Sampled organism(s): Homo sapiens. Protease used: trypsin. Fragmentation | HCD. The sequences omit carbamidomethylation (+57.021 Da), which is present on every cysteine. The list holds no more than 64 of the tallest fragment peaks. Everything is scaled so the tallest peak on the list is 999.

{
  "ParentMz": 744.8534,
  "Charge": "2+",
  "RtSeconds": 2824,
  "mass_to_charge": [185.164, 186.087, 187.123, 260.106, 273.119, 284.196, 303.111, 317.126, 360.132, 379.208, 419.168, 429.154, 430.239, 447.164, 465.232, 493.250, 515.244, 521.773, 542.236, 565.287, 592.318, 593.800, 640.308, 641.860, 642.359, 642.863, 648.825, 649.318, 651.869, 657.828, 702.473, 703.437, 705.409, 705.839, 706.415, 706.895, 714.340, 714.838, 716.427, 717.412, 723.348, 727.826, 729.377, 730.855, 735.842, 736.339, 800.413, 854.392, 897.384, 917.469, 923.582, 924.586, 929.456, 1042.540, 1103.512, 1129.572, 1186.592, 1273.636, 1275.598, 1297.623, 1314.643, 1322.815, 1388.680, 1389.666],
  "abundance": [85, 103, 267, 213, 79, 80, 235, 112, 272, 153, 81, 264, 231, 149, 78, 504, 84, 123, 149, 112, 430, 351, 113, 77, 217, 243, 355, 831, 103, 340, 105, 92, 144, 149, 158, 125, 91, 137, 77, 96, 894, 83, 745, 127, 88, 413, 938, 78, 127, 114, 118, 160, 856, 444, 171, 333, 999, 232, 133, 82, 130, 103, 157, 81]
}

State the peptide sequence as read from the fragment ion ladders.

The precursor sits at m/z 744.8534 with charge 2+, so the neutral mass is 1487.692 Da.

Start at 19.018 (water plus a proton) and follow the y series from the C-terminus:
y? 379.208: +360.190 = an unread stretch
y? 493.250: +114.042 = N
y? 592.318: +99.068 = V
y? 729.377: +137.059 = H
y? 800.413: +71.036 = A
y? 929.456: +129.043 = E
y? 1042.540: +113.084 = L/I
y? 1129.572: +87.032 = S
y? 1186.592: +57.020 = G
y? 1314.643: +128.051 = Q
Delta mass, final y ion to intact peptide (MH+): 174.06 = tentatively S + S

For the b series, read from the N-terminus and start from a proton (1.007):
b? 303.111: +302.104 = an unread stretch
b? 360.132: +57.021 = G
b? 447.164: +87.032 = S
b? 897.384: +450.220 = an unread stretch

Partial sequence: {174.06}QGSLEAHVN{360.190}. Mass does not tell L from I, so L stands for either.

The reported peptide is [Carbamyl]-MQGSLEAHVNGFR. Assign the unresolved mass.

[Carbamyl]-M weighs 174.046, for the gap of 174.06.
GFR weighs 360.191, for the gap of 360.190.
Whole peptide: calculated 1487.694 Da, measured 1487.692.

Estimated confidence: 99%
Annotation: 379.208: y3 | 493.250: y4 | 592.318: y5 | 729.377: y6 | 800.413: y7 | 929.456: y8 | 465.232: y8 2+ | 1042.540: y9 | 521.773: y9 2+ | 1129.572: y10 | 565.287: y10 2+ | 1186.592: y11 | 593.800: y11 2+ | 1314.643: y12 | 657.828: y12 2+ | 303.111: b2 | 360.132: b3 | 447.164: b4 | 897.384: b8 | 1297.623: y12-NH3 | 648.825: y12-H2O 2+ | 649.318: y12-NH3 2+ | 429.154: b4-H2O | 542.236: b5-H2O | 419.168: a4 | 735.842: prec-H2O 2+ | 736.339: prec-NH3 2+ | 186.087: int. QG | 273.119: int. QGS